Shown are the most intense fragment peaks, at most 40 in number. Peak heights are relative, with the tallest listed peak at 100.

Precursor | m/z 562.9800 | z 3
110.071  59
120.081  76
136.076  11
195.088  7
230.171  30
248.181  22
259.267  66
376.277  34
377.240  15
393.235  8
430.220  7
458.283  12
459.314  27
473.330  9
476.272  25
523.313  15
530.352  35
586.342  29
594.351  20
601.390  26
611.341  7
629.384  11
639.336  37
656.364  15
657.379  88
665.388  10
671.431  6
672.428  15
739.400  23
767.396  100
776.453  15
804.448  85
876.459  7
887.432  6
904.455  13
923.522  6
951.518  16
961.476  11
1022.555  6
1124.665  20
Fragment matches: 376.277 -> y1, 523.313 -> y2, 594.351 -> y3, 665.388 -> y4, 458.283 -> b2, 586.342 -> b3, 657.379 -> b4, 804.448 -> b5, 951.518 -> b6, 1022.555 -> b7, 459.314 -> y2-CH4SO, 530.352 -> y3-CH4SO, 601.390 -> y4-CH4SO, 672.428 -> y5-CH4SO, 629.384 -> a4, 776.453 -> a5, 923.522 -> a6, 120.081 -> imm(F), 230.171 -> cleaved tag
Candidate: [TMT6plex]-IDQAFFAAAM[Oxidation]K[TMT6plex], 99%
Precursor error: -2.1 ppm | Matched intensity: 54% | Bond coverage: 9 of 10 | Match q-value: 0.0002 | Protein match: Uncharacterized HTH-type transcriptional regulator YdcH (ydcH, P96625) | Protein positions: 122-132 | Precursor neutral mass: 1685.918 Da

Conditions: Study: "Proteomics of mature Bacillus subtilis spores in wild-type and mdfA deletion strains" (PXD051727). The analysed material came from Bacillus subtilis PY79. Conditions of this sample: strain: PY79; material: mature spores; extract: high pH reversed-phase peptide fraction; fraction: 7. The sample was digested using trypsin. Instrument: Orbitrap Fusion.